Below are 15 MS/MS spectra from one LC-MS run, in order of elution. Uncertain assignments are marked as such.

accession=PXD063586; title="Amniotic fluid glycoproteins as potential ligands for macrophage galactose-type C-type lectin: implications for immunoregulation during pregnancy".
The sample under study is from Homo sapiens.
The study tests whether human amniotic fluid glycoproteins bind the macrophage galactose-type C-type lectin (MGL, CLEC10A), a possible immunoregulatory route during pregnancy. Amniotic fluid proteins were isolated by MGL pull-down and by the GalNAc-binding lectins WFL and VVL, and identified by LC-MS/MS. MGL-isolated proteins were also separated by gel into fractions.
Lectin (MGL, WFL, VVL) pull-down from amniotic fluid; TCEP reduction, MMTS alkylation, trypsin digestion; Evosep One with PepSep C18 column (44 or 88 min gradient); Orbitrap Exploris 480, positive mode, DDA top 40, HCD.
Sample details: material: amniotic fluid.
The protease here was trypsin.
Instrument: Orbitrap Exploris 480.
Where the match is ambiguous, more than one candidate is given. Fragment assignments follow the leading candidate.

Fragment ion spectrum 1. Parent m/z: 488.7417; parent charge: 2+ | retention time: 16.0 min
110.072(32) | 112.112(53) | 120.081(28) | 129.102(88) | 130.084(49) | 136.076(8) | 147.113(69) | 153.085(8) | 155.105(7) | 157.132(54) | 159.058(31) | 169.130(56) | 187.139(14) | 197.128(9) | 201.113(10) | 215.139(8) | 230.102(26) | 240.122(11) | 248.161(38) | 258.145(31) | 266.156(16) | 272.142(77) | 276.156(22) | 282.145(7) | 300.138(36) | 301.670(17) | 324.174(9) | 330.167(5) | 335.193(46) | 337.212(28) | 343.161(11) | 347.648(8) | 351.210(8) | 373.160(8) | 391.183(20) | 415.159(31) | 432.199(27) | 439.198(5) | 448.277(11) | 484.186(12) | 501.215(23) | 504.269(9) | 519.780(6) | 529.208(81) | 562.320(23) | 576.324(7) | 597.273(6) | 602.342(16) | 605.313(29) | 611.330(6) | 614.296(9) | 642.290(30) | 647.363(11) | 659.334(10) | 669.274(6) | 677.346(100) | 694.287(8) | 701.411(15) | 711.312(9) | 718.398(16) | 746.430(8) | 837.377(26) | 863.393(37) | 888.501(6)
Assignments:
ion	m/z
y6	677.346
y1-H2O	129.102
b4	529.208
a2	272.142
y1	147.113
a1	112.112
y1-NH3	130.084
y3	335.193
y2	248.161
b2	300.138
b5	642.290
y7	837.377
a4	501.215
y5	562.320
y4	448.277
int(DNL)	343.161
y6-H2O	659.334
a5	614.296
b6-H2O	711.312
Shortlist: {"(+26)-LC(cam)DNLSTK": "90%"}
Calculated monoisotopic mass: 975.4695 Da; Observed mass: 975.469 Da

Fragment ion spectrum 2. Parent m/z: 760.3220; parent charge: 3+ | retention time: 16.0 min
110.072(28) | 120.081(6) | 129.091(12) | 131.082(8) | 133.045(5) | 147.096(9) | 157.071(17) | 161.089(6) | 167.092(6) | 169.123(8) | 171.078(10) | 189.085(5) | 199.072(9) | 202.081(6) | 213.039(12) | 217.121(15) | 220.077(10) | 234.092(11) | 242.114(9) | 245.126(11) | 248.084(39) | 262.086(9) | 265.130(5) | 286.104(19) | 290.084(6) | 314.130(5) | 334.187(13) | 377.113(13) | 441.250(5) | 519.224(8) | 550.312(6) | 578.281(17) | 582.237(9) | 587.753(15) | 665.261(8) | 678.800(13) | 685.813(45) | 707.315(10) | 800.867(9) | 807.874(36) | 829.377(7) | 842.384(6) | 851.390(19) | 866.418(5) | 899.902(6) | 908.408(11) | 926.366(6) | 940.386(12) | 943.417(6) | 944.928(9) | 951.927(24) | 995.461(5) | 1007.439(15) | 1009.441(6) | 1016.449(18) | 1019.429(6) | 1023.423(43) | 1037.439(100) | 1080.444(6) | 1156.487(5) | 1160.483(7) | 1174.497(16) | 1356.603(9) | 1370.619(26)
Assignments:
ion	m/z
y9	1037.439
y12 2+	685.813
y14 2+	807.874
immonium H	110.072
y12	1370.619
y17 2+	951.927
y15 2+	851.390
y18 2+	1016.449
y10	1174.497
y10 2+	587.753
y18-H2O 2+	1007.439
int(PVH)	334.187
b3	377.113
y8	940.386
int(PF)	245.126
y16 2+	908.408
a2	220.077
y4	582.237
y9 2+	519.224
int(SN)	202.081
immonium F	120.081
y17-NH3 2+	943.417
y16-NH3 2+	899.902
y9-H2O	1019.429
y15-H2O 2+	842.384
int(PFPV)	441.250
immonium C(cam)	133.045
y10-H2O	1156.487
Shortlist: {"SC(cam)ESNSPFPVHPGTAEC(cam)C(pam)TK": "75%", "other": "25%"}
Observed mass: 2277.944 Da

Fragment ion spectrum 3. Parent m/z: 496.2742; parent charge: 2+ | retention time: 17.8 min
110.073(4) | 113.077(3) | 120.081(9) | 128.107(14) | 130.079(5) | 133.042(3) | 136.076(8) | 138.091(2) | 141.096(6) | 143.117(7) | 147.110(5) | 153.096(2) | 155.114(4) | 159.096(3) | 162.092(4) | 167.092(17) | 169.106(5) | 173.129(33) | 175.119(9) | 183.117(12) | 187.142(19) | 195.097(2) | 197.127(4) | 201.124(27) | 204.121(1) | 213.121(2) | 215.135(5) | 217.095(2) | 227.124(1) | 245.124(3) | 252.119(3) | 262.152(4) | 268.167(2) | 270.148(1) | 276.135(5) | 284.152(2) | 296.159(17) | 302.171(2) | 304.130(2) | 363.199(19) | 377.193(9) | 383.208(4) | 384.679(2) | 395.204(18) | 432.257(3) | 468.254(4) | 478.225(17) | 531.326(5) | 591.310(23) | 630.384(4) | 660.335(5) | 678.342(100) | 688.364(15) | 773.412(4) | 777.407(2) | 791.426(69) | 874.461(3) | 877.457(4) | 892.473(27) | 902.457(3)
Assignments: none made
Shortlist: none found
Observed mass: 990.534 Da

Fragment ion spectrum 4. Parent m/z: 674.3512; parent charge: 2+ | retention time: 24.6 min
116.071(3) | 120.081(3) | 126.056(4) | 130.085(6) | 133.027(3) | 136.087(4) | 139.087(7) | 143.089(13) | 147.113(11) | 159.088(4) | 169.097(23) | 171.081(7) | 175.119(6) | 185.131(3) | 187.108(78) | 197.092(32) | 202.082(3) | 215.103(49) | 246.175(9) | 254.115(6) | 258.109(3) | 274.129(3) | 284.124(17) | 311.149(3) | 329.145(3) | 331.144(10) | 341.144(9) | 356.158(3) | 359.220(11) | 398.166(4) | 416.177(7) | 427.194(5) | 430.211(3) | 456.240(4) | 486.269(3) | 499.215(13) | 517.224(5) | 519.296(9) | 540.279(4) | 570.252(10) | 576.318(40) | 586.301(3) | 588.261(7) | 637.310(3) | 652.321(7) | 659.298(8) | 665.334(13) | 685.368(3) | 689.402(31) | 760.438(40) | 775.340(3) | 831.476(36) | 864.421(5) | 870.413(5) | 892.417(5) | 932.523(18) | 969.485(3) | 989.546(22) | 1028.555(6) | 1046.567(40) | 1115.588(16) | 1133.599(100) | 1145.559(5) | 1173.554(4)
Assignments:
ion	m/z
y12	1133.599
a2	187.108
b2	215.103
y5	576.318
y7	760.438
y11	1046.567
y8	831.476
b2-H2O	197.092
y6	689.402
y10	989.546
y9	932.523
b3-H2O	284.124
y12-H2O	1115.588
b6-H2O	499.215
y1	147.113
b7-H2O	570.252
int(LGC(cam))	331.144
b4-H2O	341.144
y4	519.296
b8	659.298
b5	416.177
b7	588.261
y1-NH3	130.085
y11-H2O	1028.555
b6	517.224
b5-H2O	398.166
int(GC(cam)LV)	430.211
y10-H2O 2+	486.269
int(SGG)	202.082
Shortlist: {"(+26)-STSGGTAALGC(cam)LVK": "75%", "other": "25%"}
Observed mass: 1346.688 Da

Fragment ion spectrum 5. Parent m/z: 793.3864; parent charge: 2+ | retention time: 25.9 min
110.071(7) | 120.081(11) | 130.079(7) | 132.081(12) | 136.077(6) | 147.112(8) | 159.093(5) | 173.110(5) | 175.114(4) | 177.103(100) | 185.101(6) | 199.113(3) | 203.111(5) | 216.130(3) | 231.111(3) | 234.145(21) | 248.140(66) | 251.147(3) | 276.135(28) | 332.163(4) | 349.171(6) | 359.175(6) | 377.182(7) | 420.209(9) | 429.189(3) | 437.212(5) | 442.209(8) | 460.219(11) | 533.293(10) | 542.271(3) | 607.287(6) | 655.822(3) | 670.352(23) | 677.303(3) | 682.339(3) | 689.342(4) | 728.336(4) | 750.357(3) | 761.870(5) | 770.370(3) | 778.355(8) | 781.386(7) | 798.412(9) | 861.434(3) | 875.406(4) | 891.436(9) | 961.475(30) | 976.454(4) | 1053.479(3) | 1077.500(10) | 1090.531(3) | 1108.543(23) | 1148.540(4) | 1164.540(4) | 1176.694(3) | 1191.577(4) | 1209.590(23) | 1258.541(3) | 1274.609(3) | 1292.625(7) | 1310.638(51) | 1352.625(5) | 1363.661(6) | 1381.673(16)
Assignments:
ion	m/z
a1	177.103
a2	248.140
y11	1310.638
y8	961.475
b2	276.135
y10	1209.590
y9	1108.543
y6	670.352
y2	234.145
y12	1381.673
b4-H2O	460.219
immonium F	120.081
y5	533.293
y4	420.209
y7	798.412
y1	147.112
y11-H2O	1292.625
b3	377.182
y7-NH3	781.386
immonium H	110.071
immonium Y	136.077
y12-H2O	1363.661
b5-H2O	607.287
y3	349.171
b3-H2O	359.175
b11	1352.625
int(HLAD)	437.212
y10-H2O	1191.577
b8	1053.479
y11 2+	655.822
int(YQH)	429.189
y12-H2O 2+	682.339
int(YQHL)	542.271
y9-H2O	1090.531
Shortlist: {"(cam)-FATTFYQHLADSK": "75%", "other": "25%"}
Observed mass: 1584.758 Da

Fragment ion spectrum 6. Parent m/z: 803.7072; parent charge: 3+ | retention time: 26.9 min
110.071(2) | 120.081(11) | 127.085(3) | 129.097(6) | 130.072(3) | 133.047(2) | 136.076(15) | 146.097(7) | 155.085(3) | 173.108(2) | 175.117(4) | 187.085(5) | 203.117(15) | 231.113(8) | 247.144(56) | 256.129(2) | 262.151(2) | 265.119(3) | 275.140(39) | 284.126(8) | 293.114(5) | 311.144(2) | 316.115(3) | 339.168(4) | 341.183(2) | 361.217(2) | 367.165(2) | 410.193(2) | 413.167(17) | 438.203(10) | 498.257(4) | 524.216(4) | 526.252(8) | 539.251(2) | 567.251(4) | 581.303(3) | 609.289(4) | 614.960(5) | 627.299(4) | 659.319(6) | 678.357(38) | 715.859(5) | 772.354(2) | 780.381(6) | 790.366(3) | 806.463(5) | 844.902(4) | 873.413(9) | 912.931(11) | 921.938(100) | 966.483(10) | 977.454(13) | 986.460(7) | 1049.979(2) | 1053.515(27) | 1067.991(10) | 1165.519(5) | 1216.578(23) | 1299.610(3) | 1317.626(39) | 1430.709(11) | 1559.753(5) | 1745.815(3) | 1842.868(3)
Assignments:
ion	m/z
y16 2+	921.938
a2	247.144
b2	275.140
y11	1317.626
y6	678.357
y9	1053.515
y10	1216.578
int(EPGE)	413.167
immonium Y	136.076
y17-H2O 2+	977.454
y12	1430.709
y16-H2O 2+	912.931
immonium F	120.081
y18 2+	1067.991
y8	966.483
b3	438.203
y15 2+	873.413
int(EPG)	284.126
int(PGEEI)	526.252
y17 2+	986.460
y11 2+	659.319
y13 2+	780.381
y13	1559.753
int(YE)	293.114
y12 2+	715.859
int(PGEEIT)	627.299
y1	175.117
y14 2+	844.902
b4	567.251
int(TY)	265.119
int(GEE)	316.115
y5	581.303
y11-H2O	1299.610
y16	1842.868
y15	1745.815
y2	262.151
y3	361.217
a4	539.251
Shortlist: {"(+26)-TFYEPGEEITYSC(cam)KPGYVSR": "70%", "other": "30%"}
Observed mass: 2408.100 Da

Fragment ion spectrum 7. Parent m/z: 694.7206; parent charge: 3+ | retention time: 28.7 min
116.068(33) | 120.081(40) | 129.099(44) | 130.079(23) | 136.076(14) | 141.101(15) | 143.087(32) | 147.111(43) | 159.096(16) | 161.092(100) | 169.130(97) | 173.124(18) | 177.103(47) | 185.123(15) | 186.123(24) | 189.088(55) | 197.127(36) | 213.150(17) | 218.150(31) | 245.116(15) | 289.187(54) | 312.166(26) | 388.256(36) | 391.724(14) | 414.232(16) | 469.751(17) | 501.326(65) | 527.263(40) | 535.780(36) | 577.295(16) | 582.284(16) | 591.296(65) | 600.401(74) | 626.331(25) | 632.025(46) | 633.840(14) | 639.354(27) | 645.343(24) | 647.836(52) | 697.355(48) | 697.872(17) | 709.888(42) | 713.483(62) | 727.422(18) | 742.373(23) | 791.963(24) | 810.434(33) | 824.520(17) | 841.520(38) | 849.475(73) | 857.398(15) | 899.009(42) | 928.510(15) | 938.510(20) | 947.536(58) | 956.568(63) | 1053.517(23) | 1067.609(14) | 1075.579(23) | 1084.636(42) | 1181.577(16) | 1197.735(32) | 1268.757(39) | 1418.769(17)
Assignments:
ion	m/z
a2	161.092
y15 2+	849.475
y17 2+	947.536
b2	189.088
y3	289.187
int(PVDEK(cam)A)	697.355
y17 3+	632.025
y1	147.111
y10	1084.636
y16 2+	899.009
y12	1268.757
y4	388.256
y2	218.150
y14 2+	791.963
y8-NH3	824.520
y10-NH3	1067.609
Shortlist: {"TSPVDEK(cam)ALQDQLVLVAAK": "55%", "TSPVDE(cam)KALQDQLVLVAAK": "15%", "other": "30%"}
Too few site-determining ions to place the modification firmly.
Observed mass: 2081.140 Da

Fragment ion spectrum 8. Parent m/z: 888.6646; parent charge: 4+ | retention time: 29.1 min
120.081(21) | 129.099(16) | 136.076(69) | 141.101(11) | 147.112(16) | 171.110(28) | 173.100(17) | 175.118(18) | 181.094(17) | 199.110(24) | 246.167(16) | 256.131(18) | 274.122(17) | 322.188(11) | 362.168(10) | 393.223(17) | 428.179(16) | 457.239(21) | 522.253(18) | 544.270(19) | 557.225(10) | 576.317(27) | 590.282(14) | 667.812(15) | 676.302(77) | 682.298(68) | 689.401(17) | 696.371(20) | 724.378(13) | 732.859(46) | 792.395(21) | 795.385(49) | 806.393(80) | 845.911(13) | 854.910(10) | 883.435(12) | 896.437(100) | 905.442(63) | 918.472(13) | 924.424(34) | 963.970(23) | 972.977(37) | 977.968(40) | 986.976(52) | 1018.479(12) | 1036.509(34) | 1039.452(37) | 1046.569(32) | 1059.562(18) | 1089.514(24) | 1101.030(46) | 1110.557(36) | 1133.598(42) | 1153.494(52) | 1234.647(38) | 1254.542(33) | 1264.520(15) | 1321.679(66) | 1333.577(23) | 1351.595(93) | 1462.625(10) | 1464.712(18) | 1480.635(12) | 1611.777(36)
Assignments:
ion	m/z
b15-H2O 2+	896.437
y11	1351.595
b13 2+	806.393
y11 2+	676.302
immonium Y	136.076
y5	682.298
b15 2+	905.442
b16 2+	986.976
y9	1153.494
y6	795.385
b18 2+	1101.030
b12 2+	732.859
b16-H2O 2+	977.968
y8	1039.452
b9	1110.557
b13	1611.777
y7	924.424
b17 2+	1036.509
y10	1254.542
int(PT)	199.110
y11-H2O	1333.577
immonium F	120.081
b12	1464.712
y1	175.118
b2	274.122
y3	393.223
int(PTND)	428.179
int(PTYVE)	590.282
b14-H2O 2+	845.911
y12	1480.635
y2	322.188
int(PTY)	362.168
int(PTNDE)	557.225
y12-H2O	1462.625
Shortlist: {"LC(cam)MAALKH(cam)QPQEFPTYVEPTNDEIC(cam)EAFR": "35%", "LC(cam)MAALK(cam)HQPQEFPTYVEPTNDEIC(cam)EAFR": "35%", "other": "30%"}
Too few site-determining ions to place the modification firmly.
Observed mass: 3550.629 Da

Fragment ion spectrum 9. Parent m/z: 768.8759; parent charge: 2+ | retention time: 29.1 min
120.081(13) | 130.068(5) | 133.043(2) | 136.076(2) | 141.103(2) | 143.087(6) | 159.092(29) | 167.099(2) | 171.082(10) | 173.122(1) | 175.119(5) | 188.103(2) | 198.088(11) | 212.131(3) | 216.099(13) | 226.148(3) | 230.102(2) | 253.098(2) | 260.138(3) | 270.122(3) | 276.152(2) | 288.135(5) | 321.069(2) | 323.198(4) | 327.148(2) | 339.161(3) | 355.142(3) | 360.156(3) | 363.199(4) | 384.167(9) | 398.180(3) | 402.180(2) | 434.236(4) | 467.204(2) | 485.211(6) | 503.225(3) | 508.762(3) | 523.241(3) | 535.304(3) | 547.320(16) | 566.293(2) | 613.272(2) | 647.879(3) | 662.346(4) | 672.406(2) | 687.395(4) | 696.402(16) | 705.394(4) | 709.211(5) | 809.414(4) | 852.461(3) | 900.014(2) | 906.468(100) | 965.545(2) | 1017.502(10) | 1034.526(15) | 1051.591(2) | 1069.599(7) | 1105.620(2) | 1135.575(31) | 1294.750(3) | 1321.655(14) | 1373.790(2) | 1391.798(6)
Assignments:
ion	m/z
y8	906.468
y10	1135.575
immonium W	159.092
y5	547.320
y9	1034.526
y11	1321.655
immonium F	120.081
b2	216.099
b2-H2O	198.088
y9-NH3	1017.502
b3-H2O	384.167
b4-H2O	485.211
int(TW)	288.135
y1	175.119
y4	434.236
y6	662.346
y7	809.414
y3	363.199
y9-H2O 2+	508.762
int(PFD)	360.156
int(TW-CO)	260.138
b4	503.225
int(TW-H2O)	270.122
a2	188.103
b3	402.180
b5-H2O	613.272
Shortlist: {"(cam)-GTWTQPFDLASTR": "70%", "other": "30%"}
Observed mass: 1535.737 Da

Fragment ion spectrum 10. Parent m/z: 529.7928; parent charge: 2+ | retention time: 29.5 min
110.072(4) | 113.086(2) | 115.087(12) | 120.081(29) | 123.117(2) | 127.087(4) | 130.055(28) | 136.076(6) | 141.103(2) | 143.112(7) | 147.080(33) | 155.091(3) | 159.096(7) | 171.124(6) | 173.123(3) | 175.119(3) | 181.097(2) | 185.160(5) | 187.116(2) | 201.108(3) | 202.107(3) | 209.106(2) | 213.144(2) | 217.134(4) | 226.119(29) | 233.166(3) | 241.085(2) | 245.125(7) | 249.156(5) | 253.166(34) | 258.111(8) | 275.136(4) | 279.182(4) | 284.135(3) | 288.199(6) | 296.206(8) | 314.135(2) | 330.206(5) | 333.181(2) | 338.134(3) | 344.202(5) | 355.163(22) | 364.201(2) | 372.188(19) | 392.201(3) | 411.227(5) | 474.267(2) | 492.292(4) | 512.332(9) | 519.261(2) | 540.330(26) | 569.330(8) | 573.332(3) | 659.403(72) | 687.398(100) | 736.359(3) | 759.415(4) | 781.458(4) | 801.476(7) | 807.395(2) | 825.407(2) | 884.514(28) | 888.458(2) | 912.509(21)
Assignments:
ion	m/z
b5	687.398
a5	659.403
immonium F	120.081
a7	884.514
b4	540.330
y3-NH3	355.163
b7	912.509
y3	372.188
a4	512.332
b2	296.206
y2-NH3	258.111
b5 2+	344.202
b2-NH3	279.182
y2	275.136
y4	519.261
Shortlist: {"(+26)-IRPFFPQQ": "80%", "other": "20%"}
Observed mass: 1057.571 Da

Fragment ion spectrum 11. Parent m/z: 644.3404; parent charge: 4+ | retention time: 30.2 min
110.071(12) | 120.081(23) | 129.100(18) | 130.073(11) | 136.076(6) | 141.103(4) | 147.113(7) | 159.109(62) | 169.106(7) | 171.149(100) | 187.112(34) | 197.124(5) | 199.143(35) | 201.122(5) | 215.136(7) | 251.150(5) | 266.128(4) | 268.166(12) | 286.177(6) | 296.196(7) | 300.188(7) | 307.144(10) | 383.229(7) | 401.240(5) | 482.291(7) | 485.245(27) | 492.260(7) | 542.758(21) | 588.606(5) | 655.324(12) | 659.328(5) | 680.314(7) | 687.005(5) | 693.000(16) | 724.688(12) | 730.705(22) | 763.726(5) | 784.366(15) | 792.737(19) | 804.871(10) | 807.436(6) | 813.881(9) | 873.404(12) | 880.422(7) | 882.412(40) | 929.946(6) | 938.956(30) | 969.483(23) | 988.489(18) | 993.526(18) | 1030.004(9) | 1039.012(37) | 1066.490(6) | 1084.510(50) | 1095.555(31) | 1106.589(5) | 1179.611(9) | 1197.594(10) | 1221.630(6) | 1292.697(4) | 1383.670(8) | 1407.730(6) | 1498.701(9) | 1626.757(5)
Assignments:
ion	m/z
a2	171.149
y8	1084.510
y13 2+	882.412
y16 2+	1039.012
b2	199.143
y17 2+	1095.555
y14 2+	938.956
y17 3+	730.705
y8 2+	542.758
y19 3+	792.737
y15 2+	988.489
immonium H	110.071
y13-H2O 2+	873.404
b3-H2O	268.166
y9	1197.594
y2	307.144
y12-H2O 2+	804.871
y16-H2O 2+	1030.004
y11	1498.701
y12 2+	813.881
y10	1383.670
y1	147.113
b3	286.177
y14-H2O 2+	929.946
immonium Y	136.076
y8-H2O	1066.490
y13 3+	588.606
int(SVLT)	401.240
y15 3+	659.328
y12	1626.757
int(TV)	201.122
y18 3+	763.726
int(LH)	251.150
Shortlist: {"VVSVLTVLHQDWLNGKEYK(cm)C(cam)K": "35%", "VVSVLTVLHQDWLNGK(cm)EYKC(cam)K": "35%", "other": "30%"}
Too few site-determining ions to place the modification firmly.
Observed mass: 2573.332 Da

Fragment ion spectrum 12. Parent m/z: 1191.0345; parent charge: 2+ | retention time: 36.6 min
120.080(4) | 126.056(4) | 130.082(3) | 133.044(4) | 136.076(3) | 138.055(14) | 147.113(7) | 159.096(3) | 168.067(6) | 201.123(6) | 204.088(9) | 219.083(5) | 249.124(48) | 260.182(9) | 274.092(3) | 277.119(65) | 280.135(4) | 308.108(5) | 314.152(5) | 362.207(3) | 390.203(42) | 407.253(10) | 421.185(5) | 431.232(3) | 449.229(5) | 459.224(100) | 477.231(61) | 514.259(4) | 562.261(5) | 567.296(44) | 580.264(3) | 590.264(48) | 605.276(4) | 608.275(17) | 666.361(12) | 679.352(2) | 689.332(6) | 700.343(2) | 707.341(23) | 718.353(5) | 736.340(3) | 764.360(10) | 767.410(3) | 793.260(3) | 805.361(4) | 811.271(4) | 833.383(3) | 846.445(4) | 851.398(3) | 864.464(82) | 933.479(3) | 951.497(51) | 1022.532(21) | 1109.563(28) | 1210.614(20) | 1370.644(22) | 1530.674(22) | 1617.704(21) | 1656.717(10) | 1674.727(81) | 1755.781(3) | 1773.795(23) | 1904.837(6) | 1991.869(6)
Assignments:
ion	m/z
b4-H2O	459.224
y7	864.464
y15	1674.727
b2	277.119
b4	477.231
y8	951.497
b5-H2O	590.264
a2	249.124
y4	567.296
b3	390.203
y10	1109.563
b6	707.341
y16	1773.795
y13	1530.674
y12	1370.644
y9	1022.532
y14	1617.704
y11	1210.614
b5	608.275
y5	666.361
y15-H2O	1656.717
b7	764.360
y1	147.113
y18	1991.869
b6-H2O	689.332
y17	1904.837
int(LS)	201.123
int(C(cam)F)	308.108
int(PTVC(cam)F)	605.276
immonium F	120.080
immonium C(cam)	133.044
immonium Y	136.076
b8	851.398
y6	767.410
int(LSMV)	431.232
y16-H2O	1755.781
b8-H2O	833.383
a3	362.207
y8-H2O	933.479
a6	679.352
Shortlist: {"(+26)-SYLSMVGSC(cam)C(cam)TSASPTVC(cam)FLK": "85%", "other": "15%"}
Calculated monoisotopic mass: 2380.0571 Da; Observed mass: 2380.054 Da

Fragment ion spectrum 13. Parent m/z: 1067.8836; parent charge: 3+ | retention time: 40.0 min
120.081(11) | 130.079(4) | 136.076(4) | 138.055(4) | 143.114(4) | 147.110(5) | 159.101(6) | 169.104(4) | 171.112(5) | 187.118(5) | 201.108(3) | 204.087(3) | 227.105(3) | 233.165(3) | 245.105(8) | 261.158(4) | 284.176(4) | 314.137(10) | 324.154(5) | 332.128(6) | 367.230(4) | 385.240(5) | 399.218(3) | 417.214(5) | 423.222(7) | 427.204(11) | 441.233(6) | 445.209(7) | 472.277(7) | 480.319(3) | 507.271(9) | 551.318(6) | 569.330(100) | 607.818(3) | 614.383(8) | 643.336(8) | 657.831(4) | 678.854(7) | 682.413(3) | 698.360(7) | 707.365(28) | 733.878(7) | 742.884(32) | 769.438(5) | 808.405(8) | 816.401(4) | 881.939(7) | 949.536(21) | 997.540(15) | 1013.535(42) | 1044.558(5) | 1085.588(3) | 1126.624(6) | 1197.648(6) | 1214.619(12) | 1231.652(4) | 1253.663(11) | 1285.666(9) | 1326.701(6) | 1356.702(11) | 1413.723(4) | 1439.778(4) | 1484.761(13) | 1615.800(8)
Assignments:
ion	m/z
y5	569.330
y9	1013.535
b15 2+	742.884
b14 2+	707.365
y9-CH4SO	949.536
b15	1484.761
b11	1214.619
b13	1356.702
immonium F	120.081
b12	1285.666
y9 2+	507.271
b16 2+	808.405
b12 2+	643.336
b16	1615.800
int(PPEV)	423.222
b15-H2O 2+	733.878
b14-H2O 2+	698.360
y4	472.277
b13 2+	678.854
b17 2+	881.939
int(IPM(ox)S)	445.209
y11	1197.648
y5-H2O	551.318
y10	1126.624
y12	1326.701
int(PM(ox)S)	332.128
b2	171.112
int(PPE)	324.154
b4-H2O	367.230
b14	1413.723
int(FL)	261.158
y13	1439.778
int(PE)	227.105
b10	1085.588
y6	682.413
int(FL-CO)	233.165
b5-H2O	480.319
b11 2+	607.818
Shortlist: {"AVLTIDEK(cam)GTEAAGAMFLEAIPM(ox)SIPPEVK": "50%", "AVLTIDE(cam)KGTEAAGAMFLEAIPM(ox)SIPPEVK": "15%", "AVLTID(cam)EKGTEAAGAMFLEAIPM(ox)SIPPEVK": "10%", "other": "25%"}
Too few site-determining ions to place the modification firmly.
Observed mass: 3200.629 Da

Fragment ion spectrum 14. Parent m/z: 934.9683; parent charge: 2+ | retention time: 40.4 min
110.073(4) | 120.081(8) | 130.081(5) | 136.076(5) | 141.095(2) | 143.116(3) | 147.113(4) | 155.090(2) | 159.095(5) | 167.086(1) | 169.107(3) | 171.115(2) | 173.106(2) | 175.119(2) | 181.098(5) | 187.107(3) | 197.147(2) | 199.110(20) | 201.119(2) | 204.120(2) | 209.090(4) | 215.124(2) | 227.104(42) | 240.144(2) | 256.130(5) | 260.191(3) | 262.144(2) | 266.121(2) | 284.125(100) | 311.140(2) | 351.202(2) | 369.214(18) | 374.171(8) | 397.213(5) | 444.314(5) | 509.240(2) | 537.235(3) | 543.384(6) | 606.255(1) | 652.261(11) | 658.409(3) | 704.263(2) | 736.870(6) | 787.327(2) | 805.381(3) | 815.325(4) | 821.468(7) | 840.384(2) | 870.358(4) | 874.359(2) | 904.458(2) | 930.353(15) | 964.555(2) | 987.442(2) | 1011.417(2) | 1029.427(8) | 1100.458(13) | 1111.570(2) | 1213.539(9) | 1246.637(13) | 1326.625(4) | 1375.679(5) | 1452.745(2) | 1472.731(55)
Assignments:
ion	m/z
b3	284.125
y12	1472.731
b2	227.104
a2	199.110
a4	369.214
y10	1246.637
int(PEFYD)	652.261
int(PEF)	374.171
immonium F	120.081
y7	821.468
y12 2+	736.870
y5	543.384
immonium Y	136.076
a3	256.130
b4	397.213
y4	444.314
y11	1375.679
b2-H2O	209.090
y1	147.113
int(PEFYDY)	815.325
y6	658.409
int(PEFY)	537.235
int(GI)	171.115
int(FY)	311.140
Shortlist: {"(+26)-EAGIPEFYDYDVALIK": "90%"}
Calculated monoisotopic mass: 1867.9244 Da; Observed mass: 1867.922 Da

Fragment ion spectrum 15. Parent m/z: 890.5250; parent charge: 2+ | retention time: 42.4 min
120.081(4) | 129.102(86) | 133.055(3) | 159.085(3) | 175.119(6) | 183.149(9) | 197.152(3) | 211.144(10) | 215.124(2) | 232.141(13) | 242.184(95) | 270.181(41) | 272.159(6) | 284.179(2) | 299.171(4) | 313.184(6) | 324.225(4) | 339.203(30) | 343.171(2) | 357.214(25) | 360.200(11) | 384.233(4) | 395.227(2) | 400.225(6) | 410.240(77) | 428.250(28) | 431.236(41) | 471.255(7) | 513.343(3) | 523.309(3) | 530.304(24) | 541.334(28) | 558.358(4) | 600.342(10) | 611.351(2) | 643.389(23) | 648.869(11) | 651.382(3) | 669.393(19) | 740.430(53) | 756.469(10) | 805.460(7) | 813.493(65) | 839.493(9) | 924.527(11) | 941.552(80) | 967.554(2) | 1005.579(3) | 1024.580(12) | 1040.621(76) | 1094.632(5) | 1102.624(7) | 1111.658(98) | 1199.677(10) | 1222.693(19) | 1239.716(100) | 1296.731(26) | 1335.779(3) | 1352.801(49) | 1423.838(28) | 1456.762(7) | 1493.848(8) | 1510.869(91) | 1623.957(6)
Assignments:
ion	m/z
y12	1239.716
y11	1111.658
a2	242.184
y15	1510.869
a1	129.102
y9	941.552
b4-H2O	410.240
y10	1040.621
y8	813.493
b7	740.430
y13	1352.801
b2	270.181
y4	431.236
b3-H2O	339.203
b5	541.334
y14	1423.838
b4	428.250
b3	357.214
y5	530.304
y6	643.389
y12-NH3	1222.693
b6	669.393
y2	232.141
b10	1024.580
y9-NH3	924.527
y3	360.200
y7	756.469
b8	839.493
y15-NH3	1493.848
y16	1623.957
y1	175.119
int(LSA)	272.159
y11-NH3	1094.632
int(QAV)	299.171
a5	513.343
y13-NH3	1335.779
b6-H2O	651.382
b9	967.554
y3-NH3	343.171
Shortlist: {"(cam)-VLSALQAVQGLLVAQGR": "80%", "other": "20%"}
Observed mass: 1779.035 Da